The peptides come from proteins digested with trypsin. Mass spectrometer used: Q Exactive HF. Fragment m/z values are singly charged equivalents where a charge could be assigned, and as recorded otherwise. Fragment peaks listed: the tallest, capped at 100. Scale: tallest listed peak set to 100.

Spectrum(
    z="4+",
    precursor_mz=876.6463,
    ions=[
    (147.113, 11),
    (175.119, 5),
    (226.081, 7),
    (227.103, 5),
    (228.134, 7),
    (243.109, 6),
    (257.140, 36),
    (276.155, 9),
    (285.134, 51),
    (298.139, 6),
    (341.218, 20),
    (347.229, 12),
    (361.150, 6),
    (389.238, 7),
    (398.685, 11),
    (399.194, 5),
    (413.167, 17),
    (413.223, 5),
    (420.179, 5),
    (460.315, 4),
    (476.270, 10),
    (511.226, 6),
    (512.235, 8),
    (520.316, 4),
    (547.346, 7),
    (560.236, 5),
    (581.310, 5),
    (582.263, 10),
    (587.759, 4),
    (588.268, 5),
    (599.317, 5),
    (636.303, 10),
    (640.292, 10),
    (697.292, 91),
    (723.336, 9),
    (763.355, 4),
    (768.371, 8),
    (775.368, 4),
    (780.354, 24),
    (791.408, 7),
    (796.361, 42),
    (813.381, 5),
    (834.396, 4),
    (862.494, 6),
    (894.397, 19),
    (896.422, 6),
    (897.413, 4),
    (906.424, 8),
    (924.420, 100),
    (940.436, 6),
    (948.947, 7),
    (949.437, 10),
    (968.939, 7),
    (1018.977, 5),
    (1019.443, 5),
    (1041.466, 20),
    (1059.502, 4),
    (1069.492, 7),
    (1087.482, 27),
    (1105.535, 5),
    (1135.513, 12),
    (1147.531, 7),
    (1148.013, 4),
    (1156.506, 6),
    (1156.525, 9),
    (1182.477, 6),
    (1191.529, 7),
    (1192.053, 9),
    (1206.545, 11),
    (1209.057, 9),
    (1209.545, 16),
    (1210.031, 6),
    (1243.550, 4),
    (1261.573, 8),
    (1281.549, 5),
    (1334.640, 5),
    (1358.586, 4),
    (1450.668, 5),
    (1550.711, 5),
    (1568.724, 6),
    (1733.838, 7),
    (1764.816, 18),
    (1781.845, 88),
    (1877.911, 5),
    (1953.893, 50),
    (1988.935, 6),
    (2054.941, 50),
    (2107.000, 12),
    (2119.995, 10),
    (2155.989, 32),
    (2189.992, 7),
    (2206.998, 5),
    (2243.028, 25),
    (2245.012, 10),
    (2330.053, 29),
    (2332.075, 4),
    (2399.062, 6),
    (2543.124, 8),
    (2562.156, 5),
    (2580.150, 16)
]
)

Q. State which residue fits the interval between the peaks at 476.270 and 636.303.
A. The residue matching the gap of 160.033 is cysteine (C) with carbamidomethylation, residue mass 160.031.

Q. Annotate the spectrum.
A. 147.11 -> y1 +K, 276.16 -> y2 +E, 389.24 -> y3 +L, 476.27 -> y4 +S, 636.30 -> y5 +C(cam), 723.34 -> y6 +S, 780.35 -> y7 +G, 894.40 -> y8 +N, 1041.47 -> y9 +F, 1358.59 -> y12 +STE, 1568.72 -> y14 +PL, 1781.85 -> y16 +GR, 948.95 -> y17++ +D, 1953.89 -> y18 +G, 2054.94 -> y19 +T, 2155.99 -> y20 +T, 2243.03 -> y21 +S, 2330.05 -> y22 +S, 1209.06 -> y23++ +S, 2580.15 -> y24 +Y, 285.13 -> b2 +HF, 511.23 -> b4 +PE, 582.26 -> b5 +A, 697.29 -> b6 +D, 796.36 -> b7 +V, 398.69 -> b7++, 924.42 -> b8 +Q, 1087.48 -> b9 +Y, 587.76 -> b10++ +S, 512.24 -> y9-H2O++, 1550.71 -> y14-H2O, 1764.82 -> y16-NH3, 968.94 -> y18-NH3++, 1018.98 -> y19-H2O++, 1156.53 -> y22-H2O++, 2399.06 -> y23-H2O, 2562.16 -> y24-H2O, 1156.51 -> b10-H2O, 257.14 -> a2, 768.37 -> a7, 896.42 -> a8, 227.10 -> internal PE, 228.13 -> internal VQ, 298.14 -> internal PEA, 413.17 -> internal PEAD, 640.29 -> internal PEADVQ

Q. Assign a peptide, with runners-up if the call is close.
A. HFPEADVQYSSSTTGDGRPLSTEFNGSC(cam)SLEK - 99%

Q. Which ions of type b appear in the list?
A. b2, b4, b5, b6, b7, b8, b9 and b10.